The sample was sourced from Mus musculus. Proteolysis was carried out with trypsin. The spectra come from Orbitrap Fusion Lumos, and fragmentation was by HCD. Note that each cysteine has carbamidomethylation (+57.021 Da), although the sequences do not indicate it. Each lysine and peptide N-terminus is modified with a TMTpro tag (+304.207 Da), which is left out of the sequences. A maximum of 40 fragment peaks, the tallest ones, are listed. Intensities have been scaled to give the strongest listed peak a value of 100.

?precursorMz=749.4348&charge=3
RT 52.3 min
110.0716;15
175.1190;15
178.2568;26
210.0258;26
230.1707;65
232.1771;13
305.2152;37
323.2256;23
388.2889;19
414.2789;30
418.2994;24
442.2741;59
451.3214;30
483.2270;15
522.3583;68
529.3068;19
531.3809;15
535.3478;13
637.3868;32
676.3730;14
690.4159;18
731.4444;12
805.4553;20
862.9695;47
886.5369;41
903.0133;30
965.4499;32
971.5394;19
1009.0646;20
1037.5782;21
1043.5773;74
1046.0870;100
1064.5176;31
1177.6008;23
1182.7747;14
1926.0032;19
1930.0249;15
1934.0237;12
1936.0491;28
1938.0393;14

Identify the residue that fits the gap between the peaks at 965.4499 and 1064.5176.
That is a gap of 99.0677, so it matches valine (V) (residue mass 99.0684).

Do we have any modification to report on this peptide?
No, none to report.

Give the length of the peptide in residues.
A total of 11 residues.

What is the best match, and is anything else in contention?
HSFCEVLKDAK (confidence 99%)

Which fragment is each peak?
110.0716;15 Imm-H
175.1190;15 ?
178.2568;26 ?
210.0258;26 ?
230.1707;65 ?
232.1771;13 ?
305.2152;37 tag ion
323.2256;23 ?
388.2889;19 ?
414.2789;30 a1
418.2994;24 ?
442.2741;59 b1
451.3214;30 y1
483.2270;15 b5^2
522.3583;68 y2
529.3068;19 b2
531.3809;15 ?
535.3478;13 y4^2
637.3868;32 y3
676.3730;14 b3
690.4159;18 ?
731.4444;12 ?
805.4553;20 b8^2
862.9695;47 b9^2
886.5369;41 ?
903.0133;30 y10^2
965.4499;32 b5
971.5394;19 ?
1009.0646;20 ?
1037.5782;21 ?
1043.5773;74 ?
1046.0870;100 ?
1064.5176;31 b6
1177.6008;23 b7
1182.7747;14 y5
1926.0032;19 ?
1930.0249;15 ?
1934.0237;12 ?
1936.0491;28 ?
1938.0393;14 ?

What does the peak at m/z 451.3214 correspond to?
The peak at m/z 451.3214 is y1: the last residue (K), charge 1+.

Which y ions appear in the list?
y1, y2, y3, y4, y5 and y10.